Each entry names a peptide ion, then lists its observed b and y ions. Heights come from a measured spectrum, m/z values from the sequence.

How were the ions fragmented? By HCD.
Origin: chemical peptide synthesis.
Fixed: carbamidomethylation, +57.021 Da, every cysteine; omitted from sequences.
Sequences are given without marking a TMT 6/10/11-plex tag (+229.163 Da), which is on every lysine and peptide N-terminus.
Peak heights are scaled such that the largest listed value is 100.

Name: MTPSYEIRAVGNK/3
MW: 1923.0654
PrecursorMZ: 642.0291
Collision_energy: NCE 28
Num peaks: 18
361.211 21 b_1
376.276 20 y_1
437.277 3 y_6^2+
462.258 25 b_2
490.319 7 y_2
493.819 100 y_7^2+
547.340 35 y_3
604.321 11 b_8^2+
639.872 3 y_9^2+
646.343 5 b_4
689.374 2 b_10^2+
717.446 24 y_5
731.914 35 y_11^2+
774.906 5 b_12^2+
782.438 24 y_12^2+
809.406 14 b_5
938.449 48 b_6
1051.533 3 b_7

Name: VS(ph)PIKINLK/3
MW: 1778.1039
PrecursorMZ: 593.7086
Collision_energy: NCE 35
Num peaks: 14
329.239 10 b_1
376.276 7 y_1
489.360 4 y_2
496.237 11 b_2
532.320 8 b_5^2+
537.376 12 y_5^2+
588.862 4 b_6^2+
603.403 8 y_3
642.444 100 y_7^2+
645.883 2 b_7^2+
702.425 2 b_8^2+
706.374 2 b_4
716.487 7 y_4
725.944 2 y_8^2+

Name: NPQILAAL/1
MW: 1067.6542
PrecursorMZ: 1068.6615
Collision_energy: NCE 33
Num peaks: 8
344.213 100 b_1
441.266 10 b_2
569.324 93 b_3
682.409 89 b_4
725.456 10 y_7
795.493 70 b_5
866.530 57 b_6
937.567 26 b_7

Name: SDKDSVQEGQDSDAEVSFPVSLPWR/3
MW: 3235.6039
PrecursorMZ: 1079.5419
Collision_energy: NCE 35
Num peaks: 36
175.119 27 y_1
432.229 35 b_2
452.761 78 b_4^2+
458.251 44 y_3
496.277 21 b_5^2+
545.811 23 b_6^2+
571.335 13 y_4
609.840 52 b_7^2+
658.367 20 y_5
674.361 65 b_8^2+
702.872 31 b_9^2+
757.436 16 y_6
766.901 37 b_10^2+
824.415 88 b_11^2+
854.488 100 y_7
867.931 20 b_12^2+
904.514 28 b_4
916.944 14 y_16^2+
925.444 78 b_13^2+
960.963 28 b_14^2+
991.546 10 b_5
1001.557 30 y_8
1025.484 75 b_15^2+
1075.018 24 b_16^2+
1088.589 84 y_9
1090.615 24 b_6
1118.535 20 b_17^2+
1187.657 50 y_10
1192.069 10 b_18^2+
1218.673 15 b_7
1316.700 28 y_11
1347.716 10 b_8
1387.737 49 y_12
1403.198 8 y_23^2+
1502.764 14 y_13
1589.796 22 y_14

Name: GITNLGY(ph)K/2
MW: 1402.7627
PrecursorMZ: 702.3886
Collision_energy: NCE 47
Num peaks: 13
287.192 100 b_1
376.276 34 y_1
400.276 44 b_2
501.323 26 b_3
615.366 47 b_4
619.305 6 y_2
676.327 18 y_3
728.450 10 b_5
785.472 10 b_6
789.411 6 y_4
903.454 2 y_5
1004.502 2 y_6
1028.502 1 b_7

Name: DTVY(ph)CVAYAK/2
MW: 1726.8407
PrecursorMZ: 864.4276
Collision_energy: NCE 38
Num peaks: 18
345.197 100 b_1
376.276 97 y_1
446.245 70 b_2
447.313 82 y_2
545.313 50 b_3
610.376 77 y_3
681.413 68 y_4
780.482 25 y_5
788.343 31 b_4
940.512 29 y_6
948.374 29 b_5
1047.442 36 b_6
1118.479 38 b_7
1183.542 19 y_7
1281.542 18 b_8
1282.610 13 y_8
1352.579 9 b_9
1383.658 12 y_9